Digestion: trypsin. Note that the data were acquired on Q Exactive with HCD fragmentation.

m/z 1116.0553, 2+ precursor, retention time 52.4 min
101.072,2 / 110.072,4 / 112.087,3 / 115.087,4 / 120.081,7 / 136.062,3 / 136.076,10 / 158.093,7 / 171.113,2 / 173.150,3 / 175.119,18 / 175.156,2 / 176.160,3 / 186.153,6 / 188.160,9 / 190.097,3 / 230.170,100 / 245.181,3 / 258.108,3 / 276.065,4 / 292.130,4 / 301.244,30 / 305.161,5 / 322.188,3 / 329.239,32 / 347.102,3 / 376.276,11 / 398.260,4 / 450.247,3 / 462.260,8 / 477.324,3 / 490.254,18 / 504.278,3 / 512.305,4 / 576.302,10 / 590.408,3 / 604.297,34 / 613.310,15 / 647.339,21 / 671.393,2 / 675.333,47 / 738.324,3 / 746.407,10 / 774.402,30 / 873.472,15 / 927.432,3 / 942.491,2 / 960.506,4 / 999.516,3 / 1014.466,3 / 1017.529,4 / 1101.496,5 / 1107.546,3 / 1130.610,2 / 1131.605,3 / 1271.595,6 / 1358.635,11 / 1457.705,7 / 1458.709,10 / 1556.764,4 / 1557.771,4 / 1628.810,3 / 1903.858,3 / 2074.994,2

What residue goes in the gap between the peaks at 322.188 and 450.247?
Observed 128.059, residue mass 128.059, matched to glutamine (Q).

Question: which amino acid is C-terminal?
Arginine [R].

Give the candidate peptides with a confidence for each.
(tmt)-VC(cam)N(deam)AVVSGLSSGQEYQFR
Certainty: 98%

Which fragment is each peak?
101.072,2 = imm Q / 110.072,4 = none / 112.087,3 = imm R-NH3 / 115.087,4 = none / 120.081,7 = imm F / 136.062,3 = none / 136.076,10 = imm Y / 158.093,7 = y1-NH3 / 171.113,2 = int AV / 173.150,3 = none / 175.119,18 = y1 / 175.156,2 = none / 176.160,3 = none / 186.153,6 = none / 188.160,9 = none / 190.097,3 = none / 230.170,100 = intact tag / 245.181,3 = none / 258.108,3 = int QE / 276.065,4 = int C(cam)N(deam) / 292.130,4 = int YQ / 301.244,30 = a1 / 305.161,5 = y2-NH3 / 322.188,3 = y2 / 329.239,32 = b1 / 347.102,3 = int C(cam)N(deam)A / 376.276,11 = none / 398.260,4 = none / 450.247,3 = y3 / 462.260,8 = none / 477.324,3 = none / 490.254,18 = none / 504.278,3 = none / 512.305,4 = none / 576.302,10 = a3 / 590.408,3 = none / 604.297,34 = b3 / 613.310,15 = y4 / 647.339,21 = a4 / 671.393,2 = none / 675.333,47 = b4 / 738.324,3 = none / 746.407,10 = a5 / 774.402,30 = b5 / 873.472,15 = b6 / 927.432,3 = y7 / 942.491,2 = b7-H2O / 960.506,4 = b7 / 999.516,3 = b8-H2O / 1014.466,3 = y8 / 1017.529,4 = b8 / 1101.496,5 = y9 / 1107.546,3 = p-NH3 2+ / 1130.610,2 = b9 / 1131.605,3 = b9 isotope / 1271.595,6 = y11 / 1358.635,11 = y12 / 1457.705,7 = y13 / 1458.709,10 = y13 isotope / 1556.764,4 = y14 / 1557.771,4 = y14 isotope / 1628.810,3 = none / 1903.858,3 = none / 2074.994,2 = none

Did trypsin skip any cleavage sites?
The peptide contains none.

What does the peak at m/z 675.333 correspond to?
m/z 675.333 represents b4, namely the first 4 residues (VCNA), charge 1+.

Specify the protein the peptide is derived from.
Titin (Ttn, A2ASS6), residues 26056 to 26073.

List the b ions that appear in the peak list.
b1, b3, b4, b5, b6, b7, b8 and b9.